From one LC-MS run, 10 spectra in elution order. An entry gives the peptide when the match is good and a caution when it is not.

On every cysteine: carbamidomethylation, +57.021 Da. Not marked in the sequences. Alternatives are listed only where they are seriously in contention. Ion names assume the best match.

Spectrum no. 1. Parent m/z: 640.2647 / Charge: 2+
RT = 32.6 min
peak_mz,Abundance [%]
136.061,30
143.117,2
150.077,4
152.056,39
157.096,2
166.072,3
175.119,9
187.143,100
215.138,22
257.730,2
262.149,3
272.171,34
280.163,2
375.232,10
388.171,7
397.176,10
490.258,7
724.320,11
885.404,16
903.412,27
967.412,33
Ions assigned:
* 175.12 = y(1)
* 187.14 = a(2)
* 215.14 = b(2)
* 262.15 = y(2)
* 375.23 = y(3)
* 397.18 = y(7)-H3PO4^2+
* 490.26 = y(4)
* 724.32 = y(6)
* 967.41 = y(9)-H3PO4
Proposed sequence: TLSSS(ph)SM(ox)DLSR
Reliability: 0.45
Alternative assignments: TLS(ph)SSSM(ox)DLSR [0.35]; TLSS(ph)SSM(ox)DLSR [0.20]
Same sequence; the site is what is uncertain.

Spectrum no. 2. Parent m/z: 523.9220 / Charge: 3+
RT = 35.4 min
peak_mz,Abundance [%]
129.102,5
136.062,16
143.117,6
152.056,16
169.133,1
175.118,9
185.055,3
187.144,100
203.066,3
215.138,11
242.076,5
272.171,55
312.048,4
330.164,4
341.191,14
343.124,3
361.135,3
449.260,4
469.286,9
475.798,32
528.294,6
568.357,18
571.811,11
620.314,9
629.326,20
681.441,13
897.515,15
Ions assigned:
* 175.12 = y(1)
* 185.06 = internal DS-H2O
* 187.14 = a(2)
* 203.07 = internal DS
* 215.14 = b(2)
* 272.17 = y(2)
* 330.16 = b(3)
* 341.19 = y(3)-H3PO4
* 361.14 = internal DSGT
* 449.26 = y(8)-H3PO4^2+
* 469.29 = y(4)-H3PO4
* 528.29 = y(10)-H3PO4^2+
* 568.36 = y(5)-H3PO4
* 571.81 = y(11)-H3PO4^2+
* 629.33 = y(12)-H3PO4^2+
* 681.44 = y(6)-H3PO4
* 897.52 = y(8)-H3PO4
Proposed sequence: TLDSGTSEIVKS(ph)PR
Reliability: 0.99

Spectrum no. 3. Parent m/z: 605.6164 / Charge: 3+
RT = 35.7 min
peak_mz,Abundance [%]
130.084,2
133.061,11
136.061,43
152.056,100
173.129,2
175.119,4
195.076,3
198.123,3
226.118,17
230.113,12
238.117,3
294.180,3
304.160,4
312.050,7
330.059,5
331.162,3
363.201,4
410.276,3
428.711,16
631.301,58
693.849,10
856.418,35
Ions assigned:
* 175.12 = y(1)
* 198.12 = internal PQ-CO
* 226.12 = internal PQ
* 230.11 = b(2)
* 294.18 = internal PPV
* 304.16 = y(2)
* 331.16 = b(3)
* 428.71 = y(7)^2+
* 631.30 = y(5)
* 693.85 = y(13)-H3PO4^2+
* 856.42 = y(7)
Proposed sequence: TQTPPVS(ph)PAPQPTEER
Reliability: 0.90

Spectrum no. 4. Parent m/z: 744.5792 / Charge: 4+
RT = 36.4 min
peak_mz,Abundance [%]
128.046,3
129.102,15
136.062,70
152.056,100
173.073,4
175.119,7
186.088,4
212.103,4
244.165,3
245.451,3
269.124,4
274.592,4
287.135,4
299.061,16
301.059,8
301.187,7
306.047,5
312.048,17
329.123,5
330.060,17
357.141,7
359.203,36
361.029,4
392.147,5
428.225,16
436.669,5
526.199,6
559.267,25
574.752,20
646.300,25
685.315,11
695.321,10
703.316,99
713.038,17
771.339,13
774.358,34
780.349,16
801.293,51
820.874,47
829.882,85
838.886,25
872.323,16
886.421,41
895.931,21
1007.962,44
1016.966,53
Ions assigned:
* 175.12 = y(1)
* 186.09 = internal GGA
* 287.14 = internal AAGS
* 329.12 = y(5)^2+
* 357.14 = b(4)-H2O
* 359.20 = y(3)
* 392.15 = y(7)-H2O^2+
* 428.23 = y(4)-H3PO4
* 436.67 = y(8)^2+
* 526.20 = y(4)
* 559.27 = y(5)-H3PO4
* 646.30 = y(6)-H3PO4
* 703.32 = y(7)-H3PO4
* 774.36 = y(8)-H3PO4
* 780.35 = b(17)-H2O^2+
* 801.29 = y(7)
* 829.88 = b(18)-H2O^2+
* 838.89 = b(18)^2+
* 872.32 = y(8)
* 886.42 = b(19)-H2O^2+
* 1007.96 = b(22)-H2O^2+
* 1016.97 = b(22)^2+
Proposed sequence: ESSAAQAGSHATHPGTSVLEGGAAGSMS(ph)PSR
Reliability: 0.90

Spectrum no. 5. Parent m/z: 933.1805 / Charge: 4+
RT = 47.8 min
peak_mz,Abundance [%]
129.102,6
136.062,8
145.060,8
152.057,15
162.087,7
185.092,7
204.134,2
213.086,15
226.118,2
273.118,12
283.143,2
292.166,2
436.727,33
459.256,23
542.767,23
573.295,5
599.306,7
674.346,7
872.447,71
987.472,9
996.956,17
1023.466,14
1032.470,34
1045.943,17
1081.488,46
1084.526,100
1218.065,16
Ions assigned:
* 129.10 = y(1)-H2O
* 145.06 = internal GS
* 185.09 = internal PS
* 204.13 = y(2)
* 213.09 = internal PD
* 273.12 = internal SGQ
* 292.17 = b(2)
* 436.73 = y(9)^2+
* 459.26 = y(5)
* 542.77 = y(11)^2+
* 573.30 = y(6)
* 599.31 = y(12)^2+
* 674.35 = y(7)
* 872.45 = y(9)
* 987.47 = y(10)
* 996.96 = b(18)-H3PO4^2+
* 1032.47 = y(30)^3+
* 1045.94 = b(18)^2+
* 1084.53 = y(11)
* 1218.07 = b(23)-H3PO4^2+
Proposed sequence: KYTLENKEEGSLS(ph)DTEADAVSGQLPDPTTNPSAGK
Reliability: 0.25
Alternative assignments: KYTLENKEEGS(ph)LSDTEADAVSGQLPDPTTNPSAGK [0.25]; KYT(ph)LENKEEGSLSDTEADAVSGQLPDPTTNPSAGK [0.20]; KYTLENKEEGSLSDT(ph)EADAVSGQLPDPTTNPSAGK [0.15]
Same sequence; the site is what is uncertain.

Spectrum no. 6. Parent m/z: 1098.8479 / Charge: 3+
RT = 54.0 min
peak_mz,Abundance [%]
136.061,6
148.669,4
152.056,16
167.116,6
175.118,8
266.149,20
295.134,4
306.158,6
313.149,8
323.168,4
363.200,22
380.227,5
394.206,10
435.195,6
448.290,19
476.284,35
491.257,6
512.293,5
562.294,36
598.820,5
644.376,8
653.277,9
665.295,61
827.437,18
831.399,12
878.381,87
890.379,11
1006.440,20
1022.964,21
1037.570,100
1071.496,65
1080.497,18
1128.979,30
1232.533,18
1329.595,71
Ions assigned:
* 175.12 = y(1)
* 266.15 = internal PPA
* 306.16 = y(2)
* 313.15 = internal PSQ
* 323.17 = b(4)
* 363.20 = internal PPAP
* 394.21 = b(5)
* 435.20 = y(3)
* 476.28 = internal PPAPI
* 491.26 = b(6)
* 562.29 = b(7)
* 653.28 = y(5)
* 665.30 = y(11)^2+
* 827.44 = b(10)
* 878.38 = y(7)
* 1006.44 = y(8)
* 1037.57 = b(12)
* 1080.50 = y(20)-H3PO4^2+
* 1232.53 = y(10)
* 1329.60 = y(11)
Proposed sequence: AGPPAPAPPAPIPPPAPSQSS(ph)PPEQPQSMEMR
Reliability: 0.55
Alternative assignments: AGPPAPAPPAPIPPPAPS(ph)QSSPPEQPQSMEMR [0.15]; AGPPAPAPPAPIPPPAPSQS(ph)SPPEQPQSMEMR [0.15]
Same sequence; the site is what is uncertain.

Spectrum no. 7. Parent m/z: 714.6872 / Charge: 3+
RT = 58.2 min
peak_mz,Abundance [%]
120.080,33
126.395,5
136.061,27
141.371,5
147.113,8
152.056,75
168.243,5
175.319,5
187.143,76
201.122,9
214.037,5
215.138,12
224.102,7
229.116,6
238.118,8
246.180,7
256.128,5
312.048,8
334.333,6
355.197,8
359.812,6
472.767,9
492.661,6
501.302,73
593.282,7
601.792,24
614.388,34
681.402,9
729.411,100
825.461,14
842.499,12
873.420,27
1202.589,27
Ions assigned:
* 120.08 = imm(F)
* 147.11 = y(1)
* 187.14 = a(2)
* 201.12 = internal DI-CO
* 215.14 = b(2)
* 229.12 = internal DI
* 238.12 = internal PSA-H2O
* 246.18 = y(2)
* 256.13 = internal PSA
* 355.20 = internal PSAV
* 501.30 = y(5)
* 601.79 = b(11)-H3PO4^2+
* 614.39 = y(6)
* 681.40 = b(6)-H3PO4
* 729.41 = y(7)
* 825.46 = b(8)-H3PO4
* 842.50 = y(8)
* 1202.59 = b(11)-H3PO4
Proposed sequence: TLQRLS(ph)SGFDDIDLPSAVK
Reliability: 0.55
Alternative assignments: TLQRLSS(ph)GFDDIDLPSAVK [0.35]; T(ph)LQRLSSGFDDIDLPSAVK [0.10]
Same sequence; the site is what is uncertain.

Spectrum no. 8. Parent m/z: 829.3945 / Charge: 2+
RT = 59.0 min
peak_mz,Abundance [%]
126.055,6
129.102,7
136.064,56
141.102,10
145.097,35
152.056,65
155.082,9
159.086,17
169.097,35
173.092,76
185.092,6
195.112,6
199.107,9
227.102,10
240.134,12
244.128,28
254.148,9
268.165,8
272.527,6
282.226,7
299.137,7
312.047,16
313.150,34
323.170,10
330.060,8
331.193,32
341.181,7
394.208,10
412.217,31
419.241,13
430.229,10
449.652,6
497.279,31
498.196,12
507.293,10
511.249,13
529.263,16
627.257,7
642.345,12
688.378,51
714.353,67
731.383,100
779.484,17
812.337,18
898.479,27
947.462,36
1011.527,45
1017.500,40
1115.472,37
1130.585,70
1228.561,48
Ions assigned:
* 129.10 = y(1)-H2O
* 145.10 = a(2)
* 155.08 = b(2)-H2O
* 173.09 = b(2)
* 244.13 = b(3)
* 313.15 = b(4)-H2O
* 331.19 = y(3)
* 412.22 = b(5)-H2O
* 430.23 = b(5)
* 498.20 = y(4)
* 529.26 = y(5)-H3PO4
* 642.35 = y(6)-H3PO4
* 1017.50 = y(9)-H3PO4
* 1115.47 = y(9)
* 1130.59 = y(10)-H3PO4
* 1228.56 = y(10)
Proposed sequence: TAASVLNNFIES(ph)PSK
Reliability: 0.95

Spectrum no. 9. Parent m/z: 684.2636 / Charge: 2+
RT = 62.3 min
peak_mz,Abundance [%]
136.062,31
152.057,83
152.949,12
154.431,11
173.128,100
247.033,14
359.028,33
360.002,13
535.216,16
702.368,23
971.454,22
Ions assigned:
* 173.13 = a(2)
* 535.22 = y(9)-H3PO4^2+
* 702.37 = y(6)
Proposed sequence: SLMS(ph)S(ph)PEDLTK
Reliability: 0.50
Alternative assignments: S(ph)LMSS(ph)PEDLTK [0.05]
Same sequence; the site is what is uncertain.

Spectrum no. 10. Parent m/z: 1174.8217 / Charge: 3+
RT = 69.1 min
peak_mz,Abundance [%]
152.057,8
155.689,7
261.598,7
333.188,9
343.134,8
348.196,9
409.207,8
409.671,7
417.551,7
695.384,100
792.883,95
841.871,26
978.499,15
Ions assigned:
* 333.19 = y(3)
* 348.20 = y(7)^2+
* 409.21 = internal PPVD
* 695.38 = y(7)
* 792.88 = y(16)-H3PO4^2+
* 841.87 = y(16)^2+
* 978.50 = y(10)
Proposed sequence: DPDS(ph)NPYSLLDTSEPEPPVDS(ph)EPGEPPPASAR
Reliability: 0.15
Alternative assignments: DPDSNPYSLLDTS(ph)EPEPPVDS(ph)EPGEPPPASAR [0.15]; DPDSNPYS(ph)LLDTSEPEPPVDS(ph)EPGEPPPASAR [0.15]; DPDSNPYSLLDT(ph)SEPEPPVDS(ph)EPGEPPPASAR [0.05]
Same sequence; the site is what is uncertain.

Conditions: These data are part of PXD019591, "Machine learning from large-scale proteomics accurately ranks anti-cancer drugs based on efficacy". The sample comes from Homo sapiens. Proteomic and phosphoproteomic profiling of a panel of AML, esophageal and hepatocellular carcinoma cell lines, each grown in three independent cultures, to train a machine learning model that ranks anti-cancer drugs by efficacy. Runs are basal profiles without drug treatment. Conditions of this sample: material: cancer cell line. The digesting enzyme was trypsin. Measured on Q Exactive Plus.